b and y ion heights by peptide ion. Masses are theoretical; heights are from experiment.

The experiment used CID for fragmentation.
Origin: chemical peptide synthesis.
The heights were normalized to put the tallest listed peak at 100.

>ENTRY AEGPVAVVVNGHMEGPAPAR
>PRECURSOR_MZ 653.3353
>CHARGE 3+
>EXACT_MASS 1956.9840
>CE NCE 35
|| peak_mz || relative abundance || ion ||
|| 201.09 || 2 || b2 ||
|| 207.63 || 1 || y4^2+ ||
|| 246.16 || 1 || y2 ||
|| 256.15 || 1 || y5^2+ ||
|| 258.11 || 2 || b3 ||
|| 284.66 || 1 || y6^2+ ||
|| 343.21 || 1 || y3 ||
|| 349.19 || 1 || y7^2+ ||
|| 355.16 || 1 || b4 ||
|| 414.25 || 1 || y4 ||
|| 414.71 || 1 || y8^2+ ||
|| 454.23 || 3 || b5 ||
|| 483.23 || 1 || y9^2+ ||
|| 511.30 || 4 || y5 ||
|| 511.75 || 4 || y10^2+ ||
|| 525.27 || 7 || b6 ||
|| 565.80 || 1 || b12^2+ ||
|| 568.32 || 30 || y6 ||
|| 568.77 || 12 || y11^2+ ||
|| 618.30 || 18 || y12^2+ ||
|| 624.34 || 7 || b7 ||
|| 631.32 || 1 || b13^2+ ||
|| 667.84 || 38 || y13^2+ ||
|| 695.84 || 2 || b14^2+ ||
|| 697.36 || 2 || y7 ||
|| 717.37 || 53 || y14^2+ ||
|| 723.40 || 3 || b8 ||
|| 724.35 || 3 || b15^2+ ||
|| 752.89 || 35 || y15^2+ ||
|| 808.40 || 1 || b17^2+ ||
|| 822.47 || 2 || b9 ||
|| 828.40 || 1 || y8 ||
|| 856.92 || 1 || b18^2+ ||
|| 879.46 || 100 || y18^2+ ||
|| 936.51 || 1 || b10 ||
|| 965.46 || 1 || y9 ||
|| 993.54 || 1 || b11 ||
|| 1022.48 || 1 || y10 ||
|| 1130.60 || 1 || b12 ||
|| 1136.53 || 1 || y11 ||
|| 1235.59 || 1 || y12 ||
|| 1261.64 || 1 || b13 ||
|| 1334.66 || 1 || y13 ||
|| 1447.70 || 1 || b15 ||
END

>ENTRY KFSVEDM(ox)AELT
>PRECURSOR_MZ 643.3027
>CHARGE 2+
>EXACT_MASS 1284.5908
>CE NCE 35
|| peak_mz || relative abundance || ion ||
|| 233.15 || 10 || y2 ||
|| 276.17 || 1 || b2 ||
|| 296.16 || 1 || b5^2+ ||
|| 362.19 || 1 || y3 ||
|| 363.20 || 2 || b3 ||
|| 427.19 || 1 || b7^2+ ||
|| 433.23 || 1 || y4 ||
|| 462.27 || 10 || b4 ||
|| 527.23 || 15 || b9^2+ ||
|| 580.26 || 2 || y5 ||
|| 583.77 || 100 || b10^2+ ||
|| 591.31 || 9 || b5 ||
|| 695.29 || 4 || y6 ||
|| 706.34 || 5 || b6 ||
|| 824.33 || 4 || y7 ||
|| 853.38 || 4 || b7 ||
|| 923.40 || 2 || y8 ||
|| 924.41 || 8 || b8 ||
|| 1010.43 || 2 || y9 ||
|| 1053.46 || 52 || b9 ||
|| 1157.50 || 1 || y10 ||
|| 1166.54 || 12 || b10 ||
END

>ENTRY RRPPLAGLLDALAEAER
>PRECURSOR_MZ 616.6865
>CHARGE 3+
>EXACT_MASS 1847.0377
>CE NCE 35
|| peak_mz || relative abundance || ion ||
|| 175.12 || 2 || y1 ||
|| 188.10 || 1 || y3^2+ ||
|| 254.16 || 3 || b4^2+ ||
|| 288.14 || 1 || y5^2+ ||
|| 304.16 || 1 || y2 ||
|| 310.70 || 3 || b5^2+ ||
|| 313.21 || 4 || b2 ||
|| 346.22 || 3 || b6^2+ ||
|| 374.73 || 4 || b7^2+ ||
|| 375.20 || 19 || y3 ||
|| 380.20 || 1 || y7^2+ ||
|| 410.26 || 1 || b3 ||
|| 431.27 || 10 || b8^2+ ||
|| 487.82 || 17 || b9^2+ ||
|| 494.26 || 1 || y9^2+ ||
|| 504.24 || 10 || y4 ||
|| 507.32 || 2 || b4 ||
|| 545.33 || 100 || b10^2+ ||
|| 550.80 || 2 || y10^2+ ||
|| 575.28 || 23 || y5 ||
|| 579.31 || 3 || y11^2+ ||
|| 580.85 || 22 || b11^2+ ||
|| 620.40 || 1 || b5 ||
|| 637.39 || 15 || b12^2+ ||
|| 671.37 || 1 || y13^2+ ||
|| 672.91 || 9 || b13^2+ ||
|| 688.36 || 14 || y6 ||
|| 691.44 || 1 || b6 ||
|| 719.90 || 2 || y14^2+ ||
|| 737.43 || 25 || b14^2+ ||
|| 748.46 || 2 || b7 ||
|| 759.40 || 74 || y7 ||
|| 768.43 || 19 || y15^2+ ||
|| 772.95 || 11 || b15^2+ ||
|| 837.47 || 35 || b16^2+ ||
|| 846.48 || 9 || y16^2+ ||
|| 861.54 || 2 || b8 ||
|| 874.43 || 24 || y8 ||
|| 974.63 || 1 || b9 ||
|| 987.51 || 9 || y9 ||
|| 1089.65 || 1 || b10 ||
|| 1100.59 || 1 || y10 ||
|| 1157.62 || 2 || y11 ||
|| 1160.69 || 1 || b11 ||
|| 1228.65 || 2 || y12 ||
|| 1273.77 || 1 || b12 ||
|| 1341.74 || 1 || y13 ||
|| 1344.81 || 1 || b13 ||
|| 1438.79 || 1 || y14 ||
|| 1535.84 || 1 || y15 ||
END

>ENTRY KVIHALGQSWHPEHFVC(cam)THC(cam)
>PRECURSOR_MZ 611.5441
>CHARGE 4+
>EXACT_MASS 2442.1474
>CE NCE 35
|| peak_mz || relative abundance || ion ||
|| 179.05 || 14 || y1 ||
|| 183.79 || 1 || b5^3+ ||
|| 209.08 || 4 || y3^2+ ||
|| 221.48 || 2 || b6^3+ ||
|| 228.17 || 3 || b2 ||
|| 240.49 || 3 || b7^3+ ||
|| 275.18 || 3 || b5^2+ ||
|| 283.18 || 1 || b8^3+ ||
|| 289.10 || 1 || y4^2+ ||
|| 312.19 || 1 || b9^3+ ||
|| 316.11 || 7 || y2 ||
|| 320.80 || 1 || y7^3+ ||
|| 331.72 || 7 || b6^2+ ||
|| 338.63 || 2 || y5^2+ ||
|| 341.25 || 5 || b3 ||
|| 360.23 || 5 || b7^2+ ||
|| 374.21 || 3 || b10^3+ ||
|| 396.16 || 2 || y9^3+ ||
|| 412.16 || 12 || y6^2+ ||
|| 417.16 || 7 || y3 ||
|| 419.90 || 2 || b11^3+ ||
|| 424.26 || 7 || b8^2+ ||
|| 452.25 || 5 || b12^3+ ||
|| 467.78 || 7 || b9^2+ ||
|| 478.31 || 14 || b4 ||
|| 480.69 || 16 || y7^2+ ||
|| 495.27 || 9 || b13^3+ ||
|| 503.88 || 8 || y11^3+ ||
|| 549.35 || 22 || b5 ||
|| 560.82 || 13 || b10^2+ ||
|| 575.57 || 17 || y13^3+ ||
|| 577.19 || 38 || y4 ||
|| 589.97 || 19 || b15^3+ ||
|| 593.74 || 100 || y9^2+ ||
|| 594.58 || 50 || y14^3+ ||
|| 629.35 || 13 || b11^2+ ||
|| 632.28 || 12 || y15^3+ ||
|| 655.95 || 26 || y16^3+ ||
|| 662.27 || 29 || y10^2+ ||
|| 662.43 || 29 || b6 ||
|| 676.25 || 34 || y5 ||
|| 676.34 || 34 || b17^3+ ||
|| 701.64 || 62 || y17^3+ ||
|| 710.02 || 9 || b18^3+ ||
|| 719.46 || 8 || b7 ||
|| 739.34 || 51 || y18^3+ ||
|| 742.39 || 13 || b13^2+ ||
|| 755.31 || 61 || y11^2+ ||
|| 755.71 || 42 || b19^3+ ||
|| 772.36 || 68 || y19^3+ ||
|| 798.83 || 42 || y12^2+ ||
|| 810.92 || 35 || b14^2+ ||
|| 823.32 || 15 || y6 ||
|| 847.51 || 3 || b8 ||
|| 862.86 || 9 || y13^2+ ||
|| 884.46 || 8 || b15^2+ ||
|| 891.37 || 62 || y14^2+ ||
|| 933.99 || 5 || b16^2+ ||
|| 934.55 || 5 || b9 ||
|| 947.91 || 25 || y15^2+ ||
|| 960.38 || 8 || y7 ||
|| 983.43 || 23 || y16^2+ ||
|| 1014.01 || 1 || b17^2+ ||
|| 1051.96 || 2 || y17^2+ ||
|| 1064.53 || 5 || b18^2+ ||
|| 1089.42 || 2 || y8 ||
|| 1108.50 || 1 || y18^2+ ||
|| 1120.63 || 2 || b10 ||
|| 1186.48 || 10 || y9 ||
|| 1257.69 || 1 || b11 ||
|| 1323.54 || 1 || y10 ||
|| 1620.84 || 1 || b14 ||
END

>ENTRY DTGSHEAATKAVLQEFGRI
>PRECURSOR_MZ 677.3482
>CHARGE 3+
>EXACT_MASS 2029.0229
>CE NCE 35
|| peak_mz || relative abundance || ion ||
|| 217.08 || 2 || b2 ||
|| 246.65 || 1 || y4^2+ ||
|| 249.60 || 1 || b5^2+ ||
|| 274.10 || 1 || b3 ||
|| 288.20 || 2 || y2 ||
|| 311.17 || 1 || y5^2+ ||
|| 314.12 || 1 || b6^2+ ||
|| 345.22 || 12 || y3 ||
|| 349.64 || 1 || b7^2+ ||
|| 361.14 || 3 || b4 ||
|| 375.20 || 2 || y6^2+ ||
|| 385.16 || 1 || b8^2+ ||
|| 431.74 || 2 || y7^2+ ||
|| 435.68 || 1 || b9^2+ ||
|| 481.28 || 4 || y8^2+ ||
|| 492.29 || 45 || y4 ||
|| 498.19 || 9 || b5 ||
|| 499.73 || 7 || b10^2+ ||
|| 535.25 || 19 || b11^2+ ||
|| 580.84 || 10 || y10^2+ ||
|| 584.78 || 27 || b12^2+ ||
|| 621.34 || 64 || y5 ||
|| 627.24 || 36 || b6 ||
|| 631.37 || 11 || y11^2+ ||
|| 641.33 || 12 || b13^2+ ||
|| 666.89 || 7 || y12^2+ ||
|| 698.27 || 15 || b7 ||
|| 702.40 || 21 || y13^2+ ||
|| 705.35 || 14 || b14^2+ ||
|| 749.39 || 100 || y6 ||
|| 766.93 || 44 || y14^2+ ||
|| 769.31 || 37 || b8 ||
|| 835.45 || 39 || y15^2+ ||
|| 843.41 || 10 || b16^2+ ||
|| 862.48 || 97 || y7 ||
|| 870.36 || 36 || b9 ||
|| 878.97 || 8 || y16^2+ ||
|| 907.48 || 32 || y17^2+ ||
|| 949.97 || 4 || b18^2+ ||
|| 961.55 || 35 || y8 ||
|| 998.45 || 11 || b10 ||
|| 1032.58 || 26 || y9 ||
|| 1069.49 || 2 || b11 ||
|| 1160.68 || 2 || y10 ||
|| 1168.56 || 4 || b12 ||
|| 1261.73 || 1 || y11 ||
|| 1281.64 || 2 || b13 ||
|| 1332.76 || 1 || y12 ||
|| 1403.80 || 1 || y13 ||
|| 1409.70 || 1 || b14 ||
|| 1532.84 || 1 || y14 ||
|| 1538.74 || 1 || b15 ||
END

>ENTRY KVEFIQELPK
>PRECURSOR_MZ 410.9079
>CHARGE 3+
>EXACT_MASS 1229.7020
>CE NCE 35
|| peak_mz || relative abundance || ion ||
|| 122.59 || 1 || y2^2+ ||
|| 147.11 || 3 || y1 ||
|| 179.11 || 1 || b3^2+ ||
|| 179.13 || 1 || y3^2+ ||
|| 228.17 || 2 || b2 ||
|| 243.65 || 3 || y4^2+ ||
|| 244.17 || 17 || y2 ||
|| 252.64 || 1 || b4^2+ ||
|| 307.68 || 48 || y5^2+ ||
|| 309.19 || 28 || b5^2+ ||
|| 357.21 || 23 || b3 ||
|| 357.25 || 23 || y3 ||
|| 364.22 || 10 || y6^2+ ||
|| 373.22 || 72 || b6^2+ ||
|| 486.29 || 87 || y4 ||
|| 502.28 || 5 || y8^2+ ||
|| 504.28 || 100 || b4 ||
|| 542.81 || 4 || b9^2+ ||
|| 551.81 || 2 || y9^2+ ||
|| 614.35 || 97 || y5 ||
|| 617.37 || 48 || b5 ||
|| 727.43 || 1 || y6 ||
|| 745.42 || 4 || b6 ||
|| 874.47 || 4 || b7 ||
|| 874.50 || 4 || y7 ||
|| 987.55 || 1 || b8 ||
|| 1003.55 || 1 || y8 ||
END

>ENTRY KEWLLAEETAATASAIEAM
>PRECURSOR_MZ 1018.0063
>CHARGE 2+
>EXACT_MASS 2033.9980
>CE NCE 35
|| peak_mz || relative abundance || ion ||
|| 350.14 || 7 || y3 ||
|| 444.22 || 11 || b3 ||
|| 463.22 || 10 || y4 ||
|| 534.26 || 6 || y5 ||
|| 557.31 || 20 || b4 ||
|| 586.30 || 5 || b10^2+ ||
|| 621.29 || 15 || y6 ||
|| 670.39 || 52 || b5 ||
|| 672.35 || 7 || b12^2+ ||
|| 692.33 || 17 || y7 ||
|| 707.86 || 7 || b13^2+ ||
|| 741.43 || 43 || b6 ||
|| 751.38 || 12 || b14^2+ ||
|| 786.90 || 31 || b15^2+ ||
|| 793.38 || 46 || y8 ||
|| 843.44 || 57 || b16^2+ ||
|| 864.41 || 41 || y9 ||
|| 870.47 || 61 || b7 ||
|| 907.96 || 92 || b17^2+ ||
|| 935.45 || 58 || y10 ||
|| 943.48 || 100 || b18^2+ ||
|| 999.51 || 57 || b8 ||
|| 1036.50 || 6 || y11 ||
|| 1100.56 || 40 || b9 ||
|| 1165.54 || 15 || y12 ||
|| 1171.60 || 84 || b10 ||
|| 1242.64 || 94 || b11 ||
|| 1294.58 || 18 || y13 ||
|| 1343.68 || 47 || b12 ||
|| 1365.62 || 17 || y14 ||
|| 1414.72 || 45 || b13 ||
|| 1478.70 || 8 || y15 ||
|| 1501.75 || 17 || b14 ||
|| 1572.79 || 27 || b15 ||
|| 1591.79 || 4 || y16 ||
|| 1685.87 || 30 || b16 ||
|| 1777.87 || 2 || y17 ||
|| 1814.92 || 1 || b17 ||
|| 1906.91 || 1 || y18 ||
END

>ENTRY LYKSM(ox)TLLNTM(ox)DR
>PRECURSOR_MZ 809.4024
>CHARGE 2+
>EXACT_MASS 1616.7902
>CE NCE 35
|| peak_mz || relative abundance || ion ||
|| 277.15 || 3 || b2 ||
|| 290.15 || 3 || y2 ||
|| 383.18 || 1 || y6^2+ ||
|| 405.25 || 11 || b3 ||
|| 427.23 || 1 || b7^2+ ||
|| 437.18 || 11 || y3 ||
|| 483.77 || 1 || b8^2+ ||
|| 490.25 || 2 || y8^2+ ||
|| 492.28 || 13 || b4 ||
|| 538.23 || 27 || y4 ||
|| 540.79 || 1 || b9^2+ ||
|| 591.32 || 2 || b10^2+ ||
|| 607.28 || 10 || y10^2+ ||
|| 639.32 || 78 || b5 ||
|| 652.27 || 63 || y5 ||
|| 664.83 || 3 || b11^2+ ||
|| 671.33 || 96 || y11^2+ ||
|| 722.35 || 6 || b12^2+ ||
|| 740.36 || 10 || b6 ||
|| 752.86 || 21 || y12^2+ ||
|| 765.36 || 62 || y6 ||
|| 853.45 || 22 || b7 ||
|| 878.44 || 33 || y7 ||
|| 966.53 || 30 || b8 ||
|| 979.49 || 37 || y8 ||
|| 1080.58 || 23 || b9 ||
|| 1126.52 || 26 || y9 ||
|| 1181.62 || 3 || b10 ||
|| 1213.56 || 100 || y10 ||
|| 1328.66 || 15 || b11 ||
|| 1341.65 || 6 || y11 ||
|| 1443.69 || 21 || b12 ||
END

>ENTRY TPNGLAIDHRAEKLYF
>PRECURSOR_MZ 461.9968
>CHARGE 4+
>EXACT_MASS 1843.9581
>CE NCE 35
|| peak_mz || relative abundance || ion ||
|| 166.09 || 21 || y1 ||
|| 199.11 || 7 || b2 ||
|| 313.15 || 2 || b3 ||
|| 329.15 || 9 || y2 ||
|| 350.19 || 1 || y5^2+ ||
|| 355.19 || 36 || y8^3+ ||
|| 359.19 || 3 || b10^3+ ||
|| 370.17 || 6 || b4 ||
|| 393.54 || 7 || y9^3+ ||
|| 431.23 || 24 || y10^3+ ||
|| 442.23 || 18 || y3 ||
|| 454.91 || 14 || y11^3+ ||
|| 468.58 || 1 || b13^3+ ||
|| 483.26 || 8 || b5 ||
|| 492.61 || 3 || y12^3+ ||
|| 506.28 || 2 || b14^3+ ||
|| 511.61 || 15 || y13^3+ ||
|| 532.29 || 52 || y8^2+ ||
|| 538.29 || 11 || b10^2+ ||
|| 549.63 || 48 || y14^3+ ||
|| 554.29 || 30 || b6 ||
|| 570.33 || 7 || y4 ||
|| 573.80 || 3 || b11^2+ ||
|| 581.98 || 100 || y15^3+ ||
|| 589.80 || 44 || y9^2+ ||
|| 638.33 || 1 || b12^2+ ||
|| 646.34 || 16 || y10^2+ ||
|| 667.38 || 2 || b7 ||
|| 681.86 || 20 || y11^2+ ||
|| 699.37 || 1 || y5 ||
|| 702.37 || 1 || b13^2+ ||
|| 738.40 || 3 || y12^2+ ||
|| 758.92 || 2 || b14^2+ ||
|| 766.91 || 10 || y13^2+ ||
|| 770.41 || 1 || y6 ||
|| 782.40 || 5 || b8 ||
END

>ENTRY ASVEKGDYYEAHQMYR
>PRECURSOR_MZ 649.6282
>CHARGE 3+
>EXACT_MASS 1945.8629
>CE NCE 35
|| peak_mz || relative abundance || ion ||
|| 235.12 || 1 || y3^2+ ||
|| 258.14 || 5 || b3 ||
|| 299.14 || 3 || y4^2+ ||
|| 338.18 || 7 || y2 ||
|| 344.17 || 7 || b7^2+ ||
|| 367.67 || 23 || y5^2+ ||
|| 387.19 || 12 || b4 ||
|| 403.19 || 23 || y6^2+ ||
|| 467.71 || 12 || y7^2+ ||
|| 469.22 || 22 || y3 ||
|| 507.23 || 5 || b9^2+ ||
|| 549.25 || 23 || y8^2+ ||
|| 571.75 || 11 || b10^2+ ||
|| 572.30 || 9 || b6 ||
|| 597.28 || 96 || y4 ||
|| 607.27 || 12 || b11^2+ ||
|| 675.80 || 6 || b12^2+ ||
|| 687.33 || 15 || b7 ||
|| 688.29 || 13 || y10^2+ ||
|| 716.80 || 100 || y11^2+ ||
|| 734.34 || 32 || y5 ||
|| 739.83 || 24 || b13^2+ ||
|| 780.85 || 82 || y12^2+ ||
|| 805.35 || 27 || b14^2+ ||
|| 805.38 || 27 || y6 ||
|| 845.37 || 65 || y13^2+ ||
|| 850.39 || 15 || b8 ||
|| 886.88 || 17 || b15^2+ ||
|| 894.90 || 14 || y14^2+ ||
|| 934.42 || 10 || y7 ||
|| 938.42 || 5 || y15^2+ ||
|| 1013.46 || 7 || b9 ||
|| 1097.48 || 5 || y8 ||
|| 1142.50 || 7 || b10 ||
|| 1213.54 || 15 || b11 ||
|| 1260.55 || 2 || y9 ||
|| 1350.60 || 1 || b12 ||
|| 1375.57 || 1 || y10 ||
END

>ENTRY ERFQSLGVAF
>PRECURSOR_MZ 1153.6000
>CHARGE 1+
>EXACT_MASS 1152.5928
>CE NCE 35
|| peak_mz || relative abundance || ion ||
|| 336.19 || 1 || y3 ||
|| 393.21 || 1 || y4 ||
|| 433.22 || 3 || b3 ||
|| 506.30 || 1 || y5 ||
|| 561.28 || 5 || b4 ||
|| 593.33 || 1 || y6 ||
|| 648.31 || 5 || b5 ||
|| 721.39 || 1 || y7 ||
|| 761.39 || 7 || b6 ||
|| 818.42 || 7 || b7 ||
|| 868.46 || 1 || y8 ||
|| 917.48 || 14 || b8 ||
|| 988.52 || 47 || b9 ||
|| 1024.56 || 100 || y9 ||
END

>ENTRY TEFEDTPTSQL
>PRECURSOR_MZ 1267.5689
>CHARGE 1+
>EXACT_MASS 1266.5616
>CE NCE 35
|| peak_mz || relative abundance || ion ||
|| 378.17 || 1 || b3 ||
|| 507.21 || 1 || b4 ||
|| 545.29 || 100 || y5 ||
|| 622.24 || 1 || b5 ||
|| 646.34 || 14 || y6 ||
|| 723.28 || 20 || b6 ||
|| 761.37 || 2 || y7 ||
|| 820.34 || 1 || b7 ||
|| 890.41 || 6 || y8 ||
|| 921.38 || 9 || b8 ||
|| 1008.42 || 32 || b9 ||
|| 1037.48 || 33 || y9 ||
|| 1136.47 || 63 || b10 ||
END

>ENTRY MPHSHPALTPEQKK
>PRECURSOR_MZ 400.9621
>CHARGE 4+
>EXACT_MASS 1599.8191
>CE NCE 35
|| peak_mz || relative abundance || ion ||
|| 138.11 || 1 || y2^2+ ||
|| 147.11 || 2 || y1 ||
|| 178.11 || 1 || y4^3+ ||
|| 202.14 || 6 || y3^2+ ||
|| 227.10 || 3 || b4^2+ ||
|| 229.10 || 8 || b2 ||
|| 244.14 || 1 || y6^3+ ||
|| 253.45 || 1 || b7^3+ ||
|| 275.21 || 1 || y2 ||
|| 281.84 || 1 || y7^3+ ||
|| 291.15 || 1 || b8^3+ ||
|| 295.63 || 4 || b5^2+ ||
|| 305.52 || 1 || y8^3+ ||
|| 315.18 || 5 || y5^2+ ||
|| 324.83 || 1 || b9^3+ ||
|| 337.87 || 47 || y9^3+ ||
|| 344.16 || 100 || b6^2+ ||
|| 357.18 || 2 || b10^3+ ||
|| 366.16 || 4 || b3 ||
|| 379.67 || 6 || b7^2+ ||
|| 403.27 || 1 || y3 ||
|| 412.56 || 3 || y11^3+ ||
|| 422.25 || 3 || y7^2+ ||
|| 442.88 || 2 || b12^3+ ||
|| 458.25 || 78 || y12^3+ ||
|| 486.74 || 8 || b9^2+ ||
|| 490.60 || 84 || y13^3+ ||
|| 506.30 || 13 || y9^2+ ||
|| 532.31 || 2 || y4 ||
|| 535.27 || 1 || b10^2+ ||
|| 574.82 || 1 || y10^2+ ||
|| 590.25 || 7 || b5 ||
|| 599.79 || 4 || b11^2+ ||
|| 618.34 || 4 || y11^2+ ||
|| 629.36 || 5 || y5 ||
|| 663.82 || 1 || b12^2+ ||
|| 686.87 || 2 || y12^2+ ||
|| 687.30 || 2 || b6 ||
|| 727.86 || 1 || b13^2+ ||
|| 730.41 || 2 || y6 ||
|| 758.34 || 1 || b7 ||
|| 843.49 || 2 || y7 ||
|| 871.42 || 1 || b8 ||
|| 914.53 || 1 || y8 ||
|| 972.47 || 1 || b9 ||
|| 1011.58 || 1 || y9 ||
END

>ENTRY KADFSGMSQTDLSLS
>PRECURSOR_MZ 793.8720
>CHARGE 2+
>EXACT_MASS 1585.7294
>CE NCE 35
|| peak_mz || relative abundance || ion ||
|| 306.17 || 3 || y3 ||
|| 315.17 || 1 || b3 ||
|| 369.17 || 1 || b7^2+ ||
|| 419.25 || 4 || y4 ||
|| 462.23 || 7 || b4 ||
|| 476.71 || 2 || b9^2+ ||
|| 527.24 || 3 || b10^2+ ||
|| 534.28 || 5 || y5 ||
|| 549.27 || 3 || b5 ||
|| 606.29 || 6 || b6 ||
|| 635.32 || 6 || y6 ||
|| 641.29 || 10 || b12^2+ ||
|| 684.81 || 27 || b13^2+ ||
|| 737.33 || 55 || b7 ||
|| 741.35 || 100 || b14^2+ ||
|| 763.38 || 11 || y7 ||
|| 824.36 || 4 || b8 ||
|| 850.42 || 7 || y8 ||
|| 952.42 || 11 || b9 ||
|| 981.46 || 3 || y9 ||
|| 1038.48 || 4 || y10 ||
|| 1053.47 || 6 || b10 ||
|| 1125.51 || 6 || y11 ||
|| 1168.49 || 5 || b11 ||
|| 1272.58 || 3 || y12 ||
|| 1281.58 || 12 || b12 ||
|| 1368.61 || 9 || b13 ||
|| 1387.60 || 1 || y13 ||
|| 1458.64 || 4 || y14 ||
END